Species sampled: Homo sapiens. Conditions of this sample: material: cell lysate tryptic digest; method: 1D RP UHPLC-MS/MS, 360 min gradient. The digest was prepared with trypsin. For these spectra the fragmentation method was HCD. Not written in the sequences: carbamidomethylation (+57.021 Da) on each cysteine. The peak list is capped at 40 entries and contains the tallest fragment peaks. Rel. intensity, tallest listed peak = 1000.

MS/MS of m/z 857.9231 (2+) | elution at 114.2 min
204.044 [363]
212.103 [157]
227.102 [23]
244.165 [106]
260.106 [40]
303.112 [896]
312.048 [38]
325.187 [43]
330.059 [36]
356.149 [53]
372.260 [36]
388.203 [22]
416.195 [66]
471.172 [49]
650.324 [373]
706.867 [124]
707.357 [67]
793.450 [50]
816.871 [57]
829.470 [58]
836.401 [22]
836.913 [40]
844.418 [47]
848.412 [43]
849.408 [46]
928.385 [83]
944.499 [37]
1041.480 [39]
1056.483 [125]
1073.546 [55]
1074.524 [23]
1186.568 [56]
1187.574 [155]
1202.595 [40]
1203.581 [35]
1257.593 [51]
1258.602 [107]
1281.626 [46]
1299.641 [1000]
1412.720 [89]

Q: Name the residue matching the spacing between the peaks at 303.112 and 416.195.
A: The spacing of 113.083 matches leucine or isoleucine (L/I), whose residue mass is 113.084.

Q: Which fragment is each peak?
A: 244.165 -> y2 +PK, 372.260 -> y3 +K, 829.470 -> y8, 944.499 -> y9 +D, 1073.546 -> y10 +E, 1202.595 -> y11 +E, 1299.641 -> y12 +P, 650.324 -> y12 2+, 1412.720 -> y13 +L, 706.867 -> y13 2+, 204.044 -> b1 +[Carbamyl]-C, 303.112 -> b2 +V, 416.195 -> b3 +L, 1281.626 -> y12-H2O, 388.203 -> a3, 849.408 -> p-NH3 2+, 227.102 -> int. PE, 471.172 -> int. PEED

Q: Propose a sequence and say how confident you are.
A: [Carbamyl]-CVLPEEDSGELAKPK
Certainty: 99%

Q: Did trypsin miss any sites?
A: Zero missed sites.

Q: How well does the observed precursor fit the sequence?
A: Calc. m/z 857.9195, error +4.3 ppm.

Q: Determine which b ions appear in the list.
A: b1, b2 and b3.

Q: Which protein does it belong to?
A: Serine-threonine kinase receptor-associated protein (STRAP, Q9Y3F4), residues 305 to 319.